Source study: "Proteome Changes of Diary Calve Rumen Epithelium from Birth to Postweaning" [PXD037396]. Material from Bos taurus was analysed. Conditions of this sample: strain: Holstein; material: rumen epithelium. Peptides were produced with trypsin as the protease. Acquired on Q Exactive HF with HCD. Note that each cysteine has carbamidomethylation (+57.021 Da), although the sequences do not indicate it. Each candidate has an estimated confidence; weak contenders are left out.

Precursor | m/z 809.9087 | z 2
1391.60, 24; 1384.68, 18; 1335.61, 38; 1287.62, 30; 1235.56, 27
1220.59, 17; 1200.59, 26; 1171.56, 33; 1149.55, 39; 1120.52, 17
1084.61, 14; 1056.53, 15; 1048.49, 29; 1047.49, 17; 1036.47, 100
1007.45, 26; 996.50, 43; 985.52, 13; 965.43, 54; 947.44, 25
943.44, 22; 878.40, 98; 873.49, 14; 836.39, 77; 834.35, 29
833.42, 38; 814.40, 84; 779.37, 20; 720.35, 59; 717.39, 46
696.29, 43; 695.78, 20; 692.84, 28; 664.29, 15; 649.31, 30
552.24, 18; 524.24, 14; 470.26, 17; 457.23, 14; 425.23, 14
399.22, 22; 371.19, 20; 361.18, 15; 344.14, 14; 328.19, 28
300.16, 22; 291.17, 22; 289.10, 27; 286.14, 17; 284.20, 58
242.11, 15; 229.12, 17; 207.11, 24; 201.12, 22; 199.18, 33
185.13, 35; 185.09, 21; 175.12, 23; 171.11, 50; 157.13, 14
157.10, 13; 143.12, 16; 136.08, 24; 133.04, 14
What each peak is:
* 175.12 = y1
* 779.37 = y7
* 836.39 = y8
* 965.43 = y9
* 1036.47 = y10
* 1149.55 = y11
* 1220.59 = y12
* 1335.61 = y13
* 185.13 = b2
* 284.20 = b3
* 399.22 = b4
* 470.26 = b5
* 157.13 = a2
* 286.14 = AVD internal
* 300.16 = DAL internal
* 371.19 = DALA internal
* 136.08 = Y immonium
Peptide call: LAVDALAEGGPEAYSR
Confidence: near certain
Alternative assignments: none
Intensity explained: 32%
Bond coverage: 9 of 15
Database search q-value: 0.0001
Taxon: Bos taurus
Measured neutral mass: 1617.803 Da
Order not fixed by the main ion series: L1-A2, G10-S15
Apparently also in the isolation window: YAPSGFYIASGDVSGK, 2+, precursor 809.89. Ions: y3 291.17, y7 649.31, y8 720.35, y10 996.50, y12 1200.59, y13 1287.62, y14 1384.68